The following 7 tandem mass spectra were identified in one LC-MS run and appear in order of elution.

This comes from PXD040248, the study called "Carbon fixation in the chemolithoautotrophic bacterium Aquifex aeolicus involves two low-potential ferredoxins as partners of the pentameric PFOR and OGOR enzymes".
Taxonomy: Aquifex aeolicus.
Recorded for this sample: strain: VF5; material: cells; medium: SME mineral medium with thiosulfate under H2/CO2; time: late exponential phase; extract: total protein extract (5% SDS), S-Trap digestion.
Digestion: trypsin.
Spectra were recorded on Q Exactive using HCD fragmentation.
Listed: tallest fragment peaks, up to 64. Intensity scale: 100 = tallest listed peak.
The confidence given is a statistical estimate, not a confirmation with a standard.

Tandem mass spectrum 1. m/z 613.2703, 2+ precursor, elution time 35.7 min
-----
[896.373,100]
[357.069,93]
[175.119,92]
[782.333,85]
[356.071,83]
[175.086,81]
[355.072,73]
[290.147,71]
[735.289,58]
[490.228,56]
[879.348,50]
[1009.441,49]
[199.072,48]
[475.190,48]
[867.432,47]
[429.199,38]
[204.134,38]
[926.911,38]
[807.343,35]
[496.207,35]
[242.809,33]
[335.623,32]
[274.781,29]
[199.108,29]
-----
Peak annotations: 199.072 is b2-H2O, 490.228 is y4, 782.333 is y6, 879.348 is y7-NH3, 896.373 is y7, 1009.441 is y8
Assignment: ESLNYENNDK
Est. probability: 90%
Mods: none; Source protein: Polysaccharide chain length determinant N-terminal domain-containing protein (aq_506, O66795); Protein's organism: Aquifex aeolicus

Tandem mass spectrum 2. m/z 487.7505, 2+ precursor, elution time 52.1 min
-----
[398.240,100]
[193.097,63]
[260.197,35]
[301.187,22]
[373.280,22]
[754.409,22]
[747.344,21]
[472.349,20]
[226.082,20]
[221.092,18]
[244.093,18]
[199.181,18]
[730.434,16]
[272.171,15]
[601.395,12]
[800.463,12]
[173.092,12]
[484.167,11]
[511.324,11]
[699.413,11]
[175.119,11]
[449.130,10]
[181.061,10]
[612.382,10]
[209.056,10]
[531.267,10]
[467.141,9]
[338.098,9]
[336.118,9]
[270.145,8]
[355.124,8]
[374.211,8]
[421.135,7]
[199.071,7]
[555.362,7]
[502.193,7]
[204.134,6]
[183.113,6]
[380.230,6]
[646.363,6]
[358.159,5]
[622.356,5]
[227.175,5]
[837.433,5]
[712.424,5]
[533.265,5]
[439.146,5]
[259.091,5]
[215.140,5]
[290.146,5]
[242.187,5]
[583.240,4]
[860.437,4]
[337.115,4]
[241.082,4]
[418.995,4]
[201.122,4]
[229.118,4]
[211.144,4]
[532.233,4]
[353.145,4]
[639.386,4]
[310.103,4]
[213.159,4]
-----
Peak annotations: 193.097 is a2, 204.134 is y2, 221.092 is b2, 301.187 is y3, 336.118 is b3, 380.230 is y4-H2O, 398.240 is y4, 511.324 is y5, 622.356 is y6-NH3, 639.386 is y6, 754.409 is y7
Assignment: GYDQLPPGK
Est. probability: 99%
Mods: none; Source protein: Inorganic pyrophosphatase (ppa, O67501); Protein's organism: Aquifex aeolicus
Probable co-eluting peptide: ENEEVILK (2+), giving 244.093 is b2, 260.197 is y2, 373.280 is y3, 472.349 is y4, 601.395 is y5, 730.434 is y6

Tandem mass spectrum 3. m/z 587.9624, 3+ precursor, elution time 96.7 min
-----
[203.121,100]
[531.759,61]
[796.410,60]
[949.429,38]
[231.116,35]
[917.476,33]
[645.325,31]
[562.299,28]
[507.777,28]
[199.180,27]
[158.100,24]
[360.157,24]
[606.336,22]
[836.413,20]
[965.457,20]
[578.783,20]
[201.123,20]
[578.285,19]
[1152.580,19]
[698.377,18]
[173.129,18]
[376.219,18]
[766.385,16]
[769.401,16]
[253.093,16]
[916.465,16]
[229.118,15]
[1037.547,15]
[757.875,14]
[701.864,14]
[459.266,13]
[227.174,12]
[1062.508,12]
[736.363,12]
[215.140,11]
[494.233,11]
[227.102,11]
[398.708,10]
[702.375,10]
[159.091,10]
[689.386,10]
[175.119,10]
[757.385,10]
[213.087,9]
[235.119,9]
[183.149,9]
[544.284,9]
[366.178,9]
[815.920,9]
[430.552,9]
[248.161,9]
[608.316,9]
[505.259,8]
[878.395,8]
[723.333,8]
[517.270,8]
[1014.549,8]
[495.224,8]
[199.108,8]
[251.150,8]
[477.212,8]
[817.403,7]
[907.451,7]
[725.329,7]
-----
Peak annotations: 159.091 is imm. W, 201.123 is int VE-CO, 203.121 is a2, 229.118 is int VE, 231.116 is b2, 235.119 is int PH, 248.161 is y2, 251.150 is int LH, 253.093 is int HD, 360.157 is b3, 366.178 is int LHD, 376.219 is y4, 398.708 is y7++, 494.233 is int HDLQ, 544.284 is y5-H2O, 562.299 is y5, 645.325 is y11++, 701.864 is y12++, 725.329 is b6, 757.385 is y13-H2O++, 766.385 is y13++, 796.410 is y7, 815.920 is y14++, 1037.547 is y9, 1152.580 is y10
Assignment: MVELHDLQPHWGATK
Est. probability: 99%
Mods: none; Source protein: Large ribosomal subunit protein uL15 (rplO, O67561); Protein's organism: Aquifex aeolicus

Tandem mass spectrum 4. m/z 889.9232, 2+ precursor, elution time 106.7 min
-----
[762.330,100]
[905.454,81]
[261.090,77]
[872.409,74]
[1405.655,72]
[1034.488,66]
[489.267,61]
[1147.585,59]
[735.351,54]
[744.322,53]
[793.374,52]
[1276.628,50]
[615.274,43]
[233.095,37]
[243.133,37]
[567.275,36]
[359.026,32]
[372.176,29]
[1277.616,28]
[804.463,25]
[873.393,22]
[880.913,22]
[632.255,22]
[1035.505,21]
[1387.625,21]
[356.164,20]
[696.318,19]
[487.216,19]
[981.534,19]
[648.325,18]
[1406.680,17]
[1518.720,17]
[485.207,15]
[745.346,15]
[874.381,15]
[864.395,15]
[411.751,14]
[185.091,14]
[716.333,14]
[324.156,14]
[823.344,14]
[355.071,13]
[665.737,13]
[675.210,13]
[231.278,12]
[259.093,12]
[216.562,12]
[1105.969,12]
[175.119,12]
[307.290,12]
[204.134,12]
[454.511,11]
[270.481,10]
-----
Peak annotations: 233.095 is a2, 261.090 is b2, 356.164 is b3-H2O, 372.176 is int IEE, 485.207 is b4-H2O, 632.255 is b5, 648.325 is y5, 735.351 is y6, 745.346 is b6, 874.381 is b7, 880.913 is p-H2O++, 905.454 is y8, 1034.488 is y9, 1147.585 is y10, 1276.628 is y11, 1405.655 is y12
Assignment: EMIEELEGISEDEKK
Est. probability: 99%
Mods: none; Source protein: Ribosome-recycling factor (frr, O66928); Protein's organism: Aquifex aeolicus

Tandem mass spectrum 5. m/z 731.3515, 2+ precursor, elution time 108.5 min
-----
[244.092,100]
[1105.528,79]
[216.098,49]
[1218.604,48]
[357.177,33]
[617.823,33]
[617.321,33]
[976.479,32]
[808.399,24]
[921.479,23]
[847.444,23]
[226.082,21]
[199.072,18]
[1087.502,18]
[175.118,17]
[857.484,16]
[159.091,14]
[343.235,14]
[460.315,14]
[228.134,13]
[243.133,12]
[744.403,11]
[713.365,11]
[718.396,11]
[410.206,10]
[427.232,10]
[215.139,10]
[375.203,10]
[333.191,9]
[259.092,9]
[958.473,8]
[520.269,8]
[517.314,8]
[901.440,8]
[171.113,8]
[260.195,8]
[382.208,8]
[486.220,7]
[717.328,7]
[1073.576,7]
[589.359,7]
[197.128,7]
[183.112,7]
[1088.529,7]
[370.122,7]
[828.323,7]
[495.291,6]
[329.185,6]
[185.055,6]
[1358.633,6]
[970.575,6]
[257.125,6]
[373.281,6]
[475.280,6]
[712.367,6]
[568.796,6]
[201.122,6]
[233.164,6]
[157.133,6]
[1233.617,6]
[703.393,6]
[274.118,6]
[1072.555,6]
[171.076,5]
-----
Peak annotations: 183.112 is int SL-H2O, 201.122 is int SL, 215.139 is int EI-CO, 216.098 is a2, 226.082 is b2-H2O, 243.133 is int EI, 244.092 is b2, 259.092 is int EE, 260.195 is y2, 329.185 is a3, 357.177 is b3, 373.281 is y3, 460.315 is y4, 486.220 is b4, 589.359 is y5, 718.396 is y6, 847.444 is y7, 958.473 is y8-H2O, 976.479 is y8, 1087.502 is y9-H2O, 1105.528 is y9, 1218.604 is y10
Assignment: NEIEEEEESLIK
Est. probability: 99%
Mods: none; Source protein: Cation transporting ATPase (E1-E2 family) (ctrA1, O66938); Protein's organism: Aquifex aeolicus

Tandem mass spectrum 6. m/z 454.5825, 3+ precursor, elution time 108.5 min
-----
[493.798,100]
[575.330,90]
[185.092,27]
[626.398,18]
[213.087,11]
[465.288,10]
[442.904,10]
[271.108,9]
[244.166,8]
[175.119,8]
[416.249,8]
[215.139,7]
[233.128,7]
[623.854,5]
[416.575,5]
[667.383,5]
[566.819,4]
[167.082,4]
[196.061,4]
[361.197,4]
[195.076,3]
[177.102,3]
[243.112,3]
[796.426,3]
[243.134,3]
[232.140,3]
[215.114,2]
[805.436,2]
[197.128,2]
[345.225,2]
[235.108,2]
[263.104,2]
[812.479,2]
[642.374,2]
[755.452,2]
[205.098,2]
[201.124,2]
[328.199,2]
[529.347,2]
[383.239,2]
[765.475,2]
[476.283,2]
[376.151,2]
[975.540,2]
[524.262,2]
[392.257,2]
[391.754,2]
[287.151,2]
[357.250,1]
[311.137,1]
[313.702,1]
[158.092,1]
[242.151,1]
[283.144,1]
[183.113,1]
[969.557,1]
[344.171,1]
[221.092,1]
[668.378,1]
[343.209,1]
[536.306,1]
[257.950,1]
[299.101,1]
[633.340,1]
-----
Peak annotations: 158.092 is y1-NH3, 175.119 is y1, 177.102 is int GF-CO, 185.092 is a2, 195.076 is b2-H2O, 205.098 is int GF, 213.087 is b2, 215.114 is y2-NH3, 221.092 is int YG, 232.140 is y2, 242.151 is int ALG, 313.702 is y6++, 328.199 is y3-NH3, 345.225 is y3, 361.197 is int GFR, 376.151 is b3, 383.239 is y7-NH3++, 391.754 is y7++, 392.257 is y7++ isotope, 465.288 is y8++, 493.798 is y9++, 524.262 is int YGFR, 529.347 is y5, 566.819 is y10-NH3++, 575.330 is y10++, 623.854 is y11++, 626.398 is y6, 765.475 is y7-NH3, 969.557 is y9-NH3
Assignment: DPYGFRPLALGR
Est. probability: 99%
Mods: none; Source protein: Amidophosphoribosyltransferase (purF, O67236); Protein's organism: Aquifex aeolicus

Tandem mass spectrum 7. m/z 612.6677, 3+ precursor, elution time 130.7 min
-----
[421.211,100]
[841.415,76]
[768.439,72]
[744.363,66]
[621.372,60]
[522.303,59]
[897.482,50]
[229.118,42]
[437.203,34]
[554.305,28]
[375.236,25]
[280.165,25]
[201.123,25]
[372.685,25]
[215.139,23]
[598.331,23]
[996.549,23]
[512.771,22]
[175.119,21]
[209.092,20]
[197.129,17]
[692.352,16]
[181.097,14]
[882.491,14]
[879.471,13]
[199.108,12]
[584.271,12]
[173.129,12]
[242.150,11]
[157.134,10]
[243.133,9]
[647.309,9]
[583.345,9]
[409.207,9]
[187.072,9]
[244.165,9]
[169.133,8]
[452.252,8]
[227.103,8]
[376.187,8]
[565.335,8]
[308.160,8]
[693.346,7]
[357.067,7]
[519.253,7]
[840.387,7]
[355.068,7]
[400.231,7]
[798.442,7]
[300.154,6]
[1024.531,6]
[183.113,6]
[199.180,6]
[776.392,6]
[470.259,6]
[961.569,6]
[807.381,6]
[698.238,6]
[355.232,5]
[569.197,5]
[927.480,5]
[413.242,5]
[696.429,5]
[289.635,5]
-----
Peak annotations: 175.119 is y1, 201.123 is a2, 229.118 is b2, 300.154 is int LGE, 355.232 is int LQL, 372.685 is y6++, 413.242 is int LLGE, 421.211 is y7++, 452.252 is b4-H2O, 470.259 is b4, 519.253 is y4, 565.335 is b5-H2O, 583.345 is b5, 647.309 is y5, 696.429 is b6, 744.363 is y6, 841.415 is y7, 882.491 is b8
Assignment: EVLQLLGELPPQESQR
Est. probability: 99%
Mods: none; Source protein: ATP-dependent Clp protease (clpC, O67325); Protein's organism: Aquifex aeolicus